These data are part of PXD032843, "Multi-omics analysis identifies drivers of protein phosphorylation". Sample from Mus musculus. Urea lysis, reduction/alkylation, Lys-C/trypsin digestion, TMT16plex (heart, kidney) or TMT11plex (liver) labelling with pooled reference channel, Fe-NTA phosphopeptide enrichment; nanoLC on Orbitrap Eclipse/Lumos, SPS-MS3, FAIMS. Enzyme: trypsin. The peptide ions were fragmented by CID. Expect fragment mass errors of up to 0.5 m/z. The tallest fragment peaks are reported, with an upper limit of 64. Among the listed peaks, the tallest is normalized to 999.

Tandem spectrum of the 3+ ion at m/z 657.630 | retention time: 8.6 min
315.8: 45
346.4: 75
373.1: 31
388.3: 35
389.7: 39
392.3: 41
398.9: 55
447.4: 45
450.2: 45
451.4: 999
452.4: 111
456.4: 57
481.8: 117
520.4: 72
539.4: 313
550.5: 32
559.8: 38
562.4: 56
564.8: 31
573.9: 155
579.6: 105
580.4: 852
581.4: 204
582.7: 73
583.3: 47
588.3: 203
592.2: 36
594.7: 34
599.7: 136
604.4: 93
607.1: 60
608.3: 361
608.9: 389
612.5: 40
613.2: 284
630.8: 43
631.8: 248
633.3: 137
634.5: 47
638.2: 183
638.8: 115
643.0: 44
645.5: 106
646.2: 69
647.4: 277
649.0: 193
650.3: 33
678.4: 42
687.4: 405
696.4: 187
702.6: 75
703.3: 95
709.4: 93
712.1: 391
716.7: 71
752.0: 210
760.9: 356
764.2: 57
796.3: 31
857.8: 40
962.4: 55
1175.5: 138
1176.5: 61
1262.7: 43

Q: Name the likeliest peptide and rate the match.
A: (tmtpro)-M(ox)LS(ph)DT(ph)FSEEK(tmtpro) 0.95

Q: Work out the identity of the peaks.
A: y4(2+) at 398.9; y1 at 451.4; b6-H3PO4(2+) at 539.4; y2-H2O at 562.4; y2 at 580.4; y2 isotope at 581.4; b7-H3PO4(2+) at 582.7; b6(2+) at 588.3; b7(2+) at 631.8; b8-H3PO4(2+) at 647.4; b8-H2O(2+) at 687.4; b8(2+) at 696.4; y3 at 709.4; b9-H3PO4(2+) at 712.1; b9-H2O(2+) or y9-NH3(2+) at 752.0; y4 at 796.3; b6 at 1175.5; b6 isotope at 1176.5; b7 at 1262.7

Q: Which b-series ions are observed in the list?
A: b6, b7 and b8.

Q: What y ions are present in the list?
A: y1, y2, y3 and y4.

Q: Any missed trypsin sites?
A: Zero.